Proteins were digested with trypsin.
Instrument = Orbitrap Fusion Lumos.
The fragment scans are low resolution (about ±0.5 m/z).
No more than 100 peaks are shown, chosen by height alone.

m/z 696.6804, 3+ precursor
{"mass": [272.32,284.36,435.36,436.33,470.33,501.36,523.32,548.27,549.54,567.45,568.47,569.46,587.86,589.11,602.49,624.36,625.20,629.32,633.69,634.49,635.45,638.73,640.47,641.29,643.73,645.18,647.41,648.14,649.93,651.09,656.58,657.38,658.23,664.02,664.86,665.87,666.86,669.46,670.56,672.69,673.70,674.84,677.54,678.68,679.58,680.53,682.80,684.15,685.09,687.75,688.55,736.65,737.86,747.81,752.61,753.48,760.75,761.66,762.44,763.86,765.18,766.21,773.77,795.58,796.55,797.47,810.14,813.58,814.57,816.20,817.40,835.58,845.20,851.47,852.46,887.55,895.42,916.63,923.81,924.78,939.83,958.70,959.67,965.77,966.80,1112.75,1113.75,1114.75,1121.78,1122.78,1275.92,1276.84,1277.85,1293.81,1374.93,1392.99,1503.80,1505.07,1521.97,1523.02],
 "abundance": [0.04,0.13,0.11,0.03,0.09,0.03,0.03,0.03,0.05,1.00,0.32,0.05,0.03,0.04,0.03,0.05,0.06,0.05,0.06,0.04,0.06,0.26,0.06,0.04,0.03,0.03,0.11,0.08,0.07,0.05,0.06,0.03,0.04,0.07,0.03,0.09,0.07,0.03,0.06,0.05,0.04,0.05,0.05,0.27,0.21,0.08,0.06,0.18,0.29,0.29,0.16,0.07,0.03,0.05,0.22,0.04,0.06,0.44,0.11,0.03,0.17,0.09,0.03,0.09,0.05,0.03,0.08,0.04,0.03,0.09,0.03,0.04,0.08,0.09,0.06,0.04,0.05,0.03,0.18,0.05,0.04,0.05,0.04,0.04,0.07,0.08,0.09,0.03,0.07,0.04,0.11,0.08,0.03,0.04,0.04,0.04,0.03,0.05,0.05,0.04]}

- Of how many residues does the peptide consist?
  19 residues.

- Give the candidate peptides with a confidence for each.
  1) ELGTSAQAEKDYVEPPPTR | almost certain

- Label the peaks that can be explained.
  a3 at 272.32 | y5^2 at 284.36 | b9-18^2 at 435.36 | y4 at 470.33 | y5 at 567.45 | y5 iso1 at 568.47 | b12^2 at 647.41 | y11^2 at 665.87 | b7-18 at 669.46 | b14-18^2 at 752.61 | b14^2 at 761.66 | y7 at 795.58 | y7 iso1 at 796.55 | b15^2 at 810.14 | b9 at 887.55 | y17^2 at 923.81 | y8 at 958.70 | y8 iso1 at 959.67 | b12 at 1293.81 | b14 at 1521.97 | b14 iso1 at 1523.02

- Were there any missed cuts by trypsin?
  1 altogether: after K10.